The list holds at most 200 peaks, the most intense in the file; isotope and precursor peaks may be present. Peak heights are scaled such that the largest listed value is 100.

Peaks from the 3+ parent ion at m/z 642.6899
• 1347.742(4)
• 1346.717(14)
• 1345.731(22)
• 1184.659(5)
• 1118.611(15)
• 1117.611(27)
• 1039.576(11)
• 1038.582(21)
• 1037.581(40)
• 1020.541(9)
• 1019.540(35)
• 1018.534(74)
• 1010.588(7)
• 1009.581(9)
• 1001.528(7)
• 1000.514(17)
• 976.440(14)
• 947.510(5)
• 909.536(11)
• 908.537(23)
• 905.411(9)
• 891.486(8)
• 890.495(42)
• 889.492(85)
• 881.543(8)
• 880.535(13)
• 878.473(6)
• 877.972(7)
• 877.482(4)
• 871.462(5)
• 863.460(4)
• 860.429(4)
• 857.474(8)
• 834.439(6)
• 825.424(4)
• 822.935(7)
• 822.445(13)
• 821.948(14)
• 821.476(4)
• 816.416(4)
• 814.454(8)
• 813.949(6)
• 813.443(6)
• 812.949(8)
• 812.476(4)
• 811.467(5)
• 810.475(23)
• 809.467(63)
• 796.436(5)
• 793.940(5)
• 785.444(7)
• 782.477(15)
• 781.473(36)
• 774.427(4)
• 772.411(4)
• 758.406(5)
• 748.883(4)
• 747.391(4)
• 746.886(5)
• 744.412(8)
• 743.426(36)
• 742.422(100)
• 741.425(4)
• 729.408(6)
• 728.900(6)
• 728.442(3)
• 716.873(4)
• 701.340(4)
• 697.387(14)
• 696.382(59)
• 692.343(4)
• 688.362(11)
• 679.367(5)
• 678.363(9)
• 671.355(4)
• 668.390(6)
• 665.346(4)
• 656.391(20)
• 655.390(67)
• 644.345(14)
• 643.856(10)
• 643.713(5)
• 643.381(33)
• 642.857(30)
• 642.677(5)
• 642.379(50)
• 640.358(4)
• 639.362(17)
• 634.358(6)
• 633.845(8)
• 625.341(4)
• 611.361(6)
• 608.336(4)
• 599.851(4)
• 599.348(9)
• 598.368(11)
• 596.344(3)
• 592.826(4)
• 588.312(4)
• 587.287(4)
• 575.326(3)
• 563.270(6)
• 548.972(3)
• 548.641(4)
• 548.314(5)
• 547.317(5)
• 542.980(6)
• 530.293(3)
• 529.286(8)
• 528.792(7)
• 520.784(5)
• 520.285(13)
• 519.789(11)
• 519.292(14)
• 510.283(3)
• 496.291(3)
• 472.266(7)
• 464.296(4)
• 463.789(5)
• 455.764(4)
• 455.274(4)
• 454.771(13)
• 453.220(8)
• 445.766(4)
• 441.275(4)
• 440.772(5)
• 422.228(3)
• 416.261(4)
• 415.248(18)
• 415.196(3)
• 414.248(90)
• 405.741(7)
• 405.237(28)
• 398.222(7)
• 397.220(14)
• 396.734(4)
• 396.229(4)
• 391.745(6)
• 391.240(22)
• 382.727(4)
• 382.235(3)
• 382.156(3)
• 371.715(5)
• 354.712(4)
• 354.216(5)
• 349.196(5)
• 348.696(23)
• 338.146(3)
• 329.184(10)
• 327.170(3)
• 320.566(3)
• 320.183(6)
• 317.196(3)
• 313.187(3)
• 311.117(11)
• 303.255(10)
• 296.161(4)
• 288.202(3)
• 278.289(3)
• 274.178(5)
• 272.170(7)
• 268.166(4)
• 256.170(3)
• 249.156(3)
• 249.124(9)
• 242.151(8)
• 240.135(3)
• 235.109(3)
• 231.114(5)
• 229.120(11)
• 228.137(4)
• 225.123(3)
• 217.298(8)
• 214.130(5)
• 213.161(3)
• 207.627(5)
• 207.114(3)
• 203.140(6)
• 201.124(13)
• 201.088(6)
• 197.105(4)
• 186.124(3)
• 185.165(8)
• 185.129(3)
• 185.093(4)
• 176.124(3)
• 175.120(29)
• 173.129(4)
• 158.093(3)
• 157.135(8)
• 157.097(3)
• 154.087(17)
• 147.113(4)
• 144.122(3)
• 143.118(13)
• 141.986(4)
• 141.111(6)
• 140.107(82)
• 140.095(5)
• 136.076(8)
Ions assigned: internal PS-CO (157.097), y1-NH3 (158.093), y1 (175.120), y1 13C (176.124), internal PS (185.093), internal IV-CO (185.165), b2-NH3 (197.105), internal VE-CO (201.124), internal FS-CO (207.114), y4 2+ (207.627), internal IV (213.161), b2 (214.130), internal VE (229.120), internal FS (235.109), internal PAA (240.135), internal GK(prop) (242.151), y3 (317.196), b6 2+ (320.183), internal SGK(prop) (329.184), b7 2+ (348.696), b7 2+ 13C (349.196), y7 2+ (371.715), b8-H2O 2+ (396.229), y4-NH3 (397.220), y4-NH3 13C (398.222), b8 2+ (405.237), b8 2+ 13C (405.741), y4 (414.248), y4 13C (415.248), b9-H2O 2+ (445.766), b9 2+ (454.771), b9 2+ 13C (455.274), b10-H2O 2+ (510.283), b10 2+ (519.292), b10 2+ 13C (519.789), b11 2+ (592.826), internal PSGK(prop)GI (596.344), y5 (598.368), a6 (611.361), b6 (639.362), y6 (655.390), y6 13C (656.391), a7 (668.390), b7-H2O (678.363), b7-H2O 13C (679.367), b7 (696.382), b7 13C (697.387), y7 (742.422), y7 13C (743.426), a8 (781.473), a8 13C (782.477), b15-H2O 2+ (796.436), b8 (809.467), b8 13C (810.475), a9 (880.535), a9 13C (881.543), y8 (889.492), y8 13C (890.495), b9 (908.537), b9 13C (909.536), y9-H2O (1000.514), a10 (1009.581), a10 13C (1010.588), y9 (1018.534), y9 13C (1019.540), y9 13C2 (1020.541), b10 (1037.581), b10 13C (1038.582), y10 (1117.611), y10 13C (1118.611), b11 (1184.659)
Rank 1: GRPSGK(prop)GIVEFSGK(prop)PAAR (90%)
PTMs: propionylation on K6 and propionylation on K14 | Calculated mass: 1925.0483 Da | Precursor mass error: -0.2 ppm | Bonds covered: 12 of 17 | From protein: Non-POU domain-containing octamer-binding protein (NONO, Q15233) | Precursor neutral mass: 1925.048 Da | Residues whose order the peaks leave open: G1-R2, P3-K6

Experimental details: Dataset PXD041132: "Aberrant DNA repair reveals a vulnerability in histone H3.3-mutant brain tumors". Sample source (organism): Homo sapiens. Proteins were cut into peptides with trypsin. Instrument: Q Exactive HF, HCD.